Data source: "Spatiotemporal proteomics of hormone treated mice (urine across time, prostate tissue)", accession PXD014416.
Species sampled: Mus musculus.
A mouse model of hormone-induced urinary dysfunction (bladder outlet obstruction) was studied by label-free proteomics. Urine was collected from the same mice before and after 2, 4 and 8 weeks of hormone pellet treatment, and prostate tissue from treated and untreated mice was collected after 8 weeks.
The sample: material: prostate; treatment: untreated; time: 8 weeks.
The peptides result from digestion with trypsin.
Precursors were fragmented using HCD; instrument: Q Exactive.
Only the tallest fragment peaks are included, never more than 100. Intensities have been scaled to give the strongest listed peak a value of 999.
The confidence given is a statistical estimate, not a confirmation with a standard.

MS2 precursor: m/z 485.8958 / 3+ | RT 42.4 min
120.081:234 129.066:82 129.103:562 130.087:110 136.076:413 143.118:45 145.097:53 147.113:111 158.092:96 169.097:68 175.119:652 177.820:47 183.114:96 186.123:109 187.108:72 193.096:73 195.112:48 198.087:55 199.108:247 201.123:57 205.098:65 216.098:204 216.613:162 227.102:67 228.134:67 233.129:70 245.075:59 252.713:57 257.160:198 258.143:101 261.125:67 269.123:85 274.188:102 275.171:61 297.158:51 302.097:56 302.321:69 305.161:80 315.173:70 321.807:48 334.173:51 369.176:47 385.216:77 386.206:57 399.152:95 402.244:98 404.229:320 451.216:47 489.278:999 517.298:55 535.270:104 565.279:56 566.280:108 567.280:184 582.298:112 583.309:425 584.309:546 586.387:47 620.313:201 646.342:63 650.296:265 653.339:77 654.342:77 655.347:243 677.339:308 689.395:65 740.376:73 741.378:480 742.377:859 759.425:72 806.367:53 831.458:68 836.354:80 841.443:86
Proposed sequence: KGFAMDEGMSQVR
Assignment confidence: very high
Modifications: none | Elemental formula: C60H98N18O20S2 | Mass error: +0.7 ppm | Share of listed intensity explained: 35% | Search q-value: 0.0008 | Cleavage: one end was not made by the enzyme | Order not fixed by the main ion series: K1-G2, F3-A4
Annotated peaks:
120.081 immonium F
158.092 y1-NH3+
169.097 b2-NH3+
175.119 y1+
186.123 b2+
257.160 y2-NH3+
274.188 y2+
302.097 internal DEG
385.216 y3-NH3+
402.244 y3+
404.229 b4+
489.278 y4+
535.270 b5+
620.313 y5+
650.296 b6+
677.339 y6+
836.354 b8+